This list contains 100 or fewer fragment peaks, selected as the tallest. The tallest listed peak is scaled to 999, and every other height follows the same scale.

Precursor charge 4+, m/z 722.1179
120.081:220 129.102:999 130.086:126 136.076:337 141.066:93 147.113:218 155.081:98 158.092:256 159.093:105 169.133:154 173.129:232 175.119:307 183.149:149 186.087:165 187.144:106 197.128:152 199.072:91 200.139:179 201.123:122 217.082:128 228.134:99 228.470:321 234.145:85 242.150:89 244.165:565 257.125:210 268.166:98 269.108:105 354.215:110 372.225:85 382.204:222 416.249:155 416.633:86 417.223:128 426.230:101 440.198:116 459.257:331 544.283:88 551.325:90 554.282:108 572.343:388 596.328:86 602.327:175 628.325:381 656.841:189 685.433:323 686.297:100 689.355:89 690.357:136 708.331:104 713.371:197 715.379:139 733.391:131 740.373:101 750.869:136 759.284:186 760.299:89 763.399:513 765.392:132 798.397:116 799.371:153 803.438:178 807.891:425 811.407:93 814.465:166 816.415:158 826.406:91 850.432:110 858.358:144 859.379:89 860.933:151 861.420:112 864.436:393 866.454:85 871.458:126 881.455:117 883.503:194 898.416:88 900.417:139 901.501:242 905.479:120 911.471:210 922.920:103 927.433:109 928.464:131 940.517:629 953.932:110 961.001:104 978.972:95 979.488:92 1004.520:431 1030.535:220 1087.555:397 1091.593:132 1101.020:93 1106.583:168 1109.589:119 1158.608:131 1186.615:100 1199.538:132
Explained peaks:
- y1 +K, 147.11
- y2 +P, 244.17
- y3 +Q, 372.23
- y4 +S, 459.26
- y5 +L, 572.34
- y6 +I, 685.43
- y7 +E, 814.47
- y8 +S, 901.50
- y9 +E, 1030.54
- y10 +Q, 1158.61
- y17++, 978.97
- b2 +SL, 201.12
- b4 +KS, 416.25
- b8, 816.42
- b14++, 750.87
- b15++ +N, 807.89
- b16++ +L, 864.44
- b17++ +Q, 928.46
- b20++ +ESE, 1101.02
- y1-H2O, 129.10
- y1-NH3, 130.09
- y3-H2O, 354.22
- y8-H2O, 883.50
- b8-H2O, 798.40
- b9-H2O, 911.47
- a2, 173.13
Peptide candidates: {"SLKSPSDTLDGRNENLQESEILSQPK": "confident"}
Calculated monoisotopic mass: 2884.4414 Da
Intensity explained: 35%
Bond coverage: 16 of 25
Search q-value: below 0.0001
Protein: Partner and localizer of BRCA2 (PALB2, Q86YC2)
Taxon: Homo sapiens
Neutral mass: 2884.442 Da
Order not shown by the fragments: S1-L2, K3-S4, P5-T8, D10-E14

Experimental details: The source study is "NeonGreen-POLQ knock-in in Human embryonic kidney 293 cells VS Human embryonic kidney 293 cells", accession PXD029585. Sample origin: Homo sapiens. Pull-down of endogenously NeonGreen-tagged DNA polymerase theta (Polθ) from nuclear extracts of HEK-293T knock-in cells to identify its binding partners, compared with the same beads incubated in extracts of untagged parental HEK cells. The study addresses how Polθ repairs DNA double-strand breaks in mitosis and interacts with homologous recombination proteins; three independent experiments were analysed. The sample: strain: HEK-293T; material: nuclear extract; extract: mNeonGreen-Trap immunoprecipitation. Protein digestion was performed with trypsin. Note that the data were acquired on Orbitrap Exploris 480 with HCD fragmentation.